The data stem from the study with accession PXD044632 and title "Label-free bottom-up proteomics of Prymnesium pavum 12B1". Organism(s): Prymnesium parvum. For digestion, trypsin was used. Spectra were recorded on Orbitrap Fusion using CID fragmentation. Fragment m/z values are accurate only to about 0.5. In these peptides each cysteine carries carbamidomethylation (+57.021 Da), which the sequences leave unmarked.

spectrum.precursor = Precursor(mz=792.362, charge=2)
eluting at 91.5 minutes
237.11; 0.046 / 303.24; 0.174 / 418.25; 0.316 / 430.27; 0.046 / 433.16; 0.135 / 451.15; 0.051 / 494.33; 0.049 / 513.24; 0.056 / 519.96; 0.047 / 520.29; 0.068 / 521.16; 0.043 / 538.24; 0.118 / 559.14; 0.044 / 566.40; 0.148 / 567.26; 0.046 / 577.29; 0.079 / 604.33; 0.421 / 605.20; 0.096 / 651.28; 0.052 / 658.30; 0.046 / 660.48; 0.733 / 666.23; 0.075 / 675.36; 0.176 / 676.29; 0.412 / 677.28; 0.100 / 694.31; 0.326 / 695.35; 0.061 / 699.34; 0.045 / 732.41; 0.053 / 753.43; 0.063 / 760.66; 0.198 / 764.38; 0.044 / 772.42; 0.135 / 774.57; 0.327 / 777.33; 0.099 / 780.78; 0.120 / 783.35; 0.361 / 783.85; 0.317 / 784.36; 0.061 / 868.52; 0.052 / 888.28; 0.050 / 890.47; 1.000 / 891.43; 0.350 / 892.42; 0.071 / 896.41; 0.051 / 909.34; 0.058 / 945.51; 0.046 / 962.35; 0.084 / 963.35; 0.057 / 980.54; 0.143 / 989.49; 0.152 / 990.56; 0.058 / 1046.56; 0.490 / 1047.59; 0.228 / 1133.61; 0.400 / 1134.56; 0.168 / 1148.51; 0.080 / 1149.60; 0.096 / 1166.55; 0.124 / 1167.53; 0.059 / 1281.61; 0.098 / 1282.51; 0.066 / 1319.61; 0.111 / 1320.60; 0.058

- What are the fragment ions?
  303.24 -> y3, 418.25 -> y4, 604.33 -> y5, 675.36 -> y6, 890.47 -> y8, 989.49 -> y9, 1046.56 -> y10, 1133.61 -> y11, 1319.61 -> y12, 660.48 -> y12(2+), 451.15 -> b3, 538.24 -> b4, 694.31 -> b6, 909.34 -> b8, 980.54 -> b9, 1166.55 -> b10, 1281.61 -> b11, 658.30 -> y6-NH3, 772.42 -> y7-NH3, 433.16 -> b3-H2O, 520.29 -> b4-H2O, 577.29 -> b5-H2O, 676.29 -> b6-H2O, 777.33 -> b7-H2O, 1148.51 -> b10-H2O, 1149.60 -> b10-NH3, 237.11 -> a2, 783.35 -> parent-H2O(2+), 605.20 -> y5+i, 677.28 -> b6-H2O+i, 695.35 -> b6+i, 891.43 -> y8+i, 990.56 -> y9+i, 1047.59 -> y10+i, 1134.56 -> y11+i, 1167.53 -> b10+i, 1282.51 -> b11+i, 1320.60 -> y12+i

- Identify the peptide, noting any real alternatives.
  YTWSGVTNAWDAGR
Confidence in the match: near certain

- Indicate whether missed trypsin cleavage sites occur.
  There are none.

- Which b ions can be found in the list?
  b3, b4, b6, b8, b9, b10 and b11.

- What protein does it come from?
  Branched-chain-amino-acid transaminase (AB1Y20_004590, A0AB34IZP2), residues 76 to 89.

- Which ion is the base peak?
  The signal at m/z 890.47 is annotated y8: the last 8 residues (TNAWDAGR), charge 1+.